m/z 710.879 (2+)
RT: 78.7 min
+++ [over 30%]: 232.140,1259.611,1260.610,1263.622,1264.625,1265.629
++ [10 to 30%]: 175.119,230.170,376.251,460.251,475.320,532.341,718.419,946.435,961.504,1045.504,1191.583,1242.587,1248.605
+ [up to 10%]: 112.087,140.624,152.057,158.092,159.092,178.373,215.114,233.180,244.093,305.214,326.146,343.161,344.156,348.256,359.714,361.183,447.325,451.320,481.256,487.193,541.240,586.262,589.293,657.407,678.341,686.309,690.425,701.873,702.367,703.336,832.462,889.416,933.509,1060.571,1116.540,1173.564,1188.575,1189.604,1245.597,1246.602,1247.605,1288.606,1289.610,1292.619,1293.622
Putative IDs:
1. (+304.21)-AVGWNEVEGR	firm, 99%
Modifications: a TMTpro tag on the N-terminus; Explained intensity: 38%; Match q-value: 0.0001; Order taken from the database: none
Matched peaks: 112.087 -> imm(R-17) | 158.092 -> y1-17 | 159.092 -> imm(W) | 175.119 -> y1 | 215.114 -> y2-17 | 232.140 -> y2 | 305.214 -> intact tag | 343.161 -> internal-NEV | 344.156 -> y3-17 | 348.256 -> a1 | 361.183 -> y3 | 376.251 -> b1 | 447.325 -> a2 | 460.251 -> y4 | 475.320 -> b2 | 487.193 -> internal-GWNE | 532.341 -> b3 | 589.293 -> y5 | 686.309 -> y6-17 | 690.425 -> a4 | 701.873 -> precursor-18^2 | 702.367 -> precursor-17^2 | 703.336 -> y6 | 718.419 -> b4 | 832.462 -> b5 | 889.416 -> y7 | 933.509 -> a6 | 946.435 -> y8 | 961.504 -> b6 | 1045.504 -> y9 | 1060.571 -> b7

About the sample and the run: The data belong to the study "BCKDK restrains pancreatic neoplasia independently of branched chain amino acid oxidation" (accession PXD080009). The sample under study is from Mus musculus. Conditions of this sample: material: pancreas tissue; extract: phosphopeptide enrichment (Fe-NTA). Enzyme: trypsin. The peptide ions were fragmented by HCD; the mass spectrometer was Orbitrap Fusion Lumos.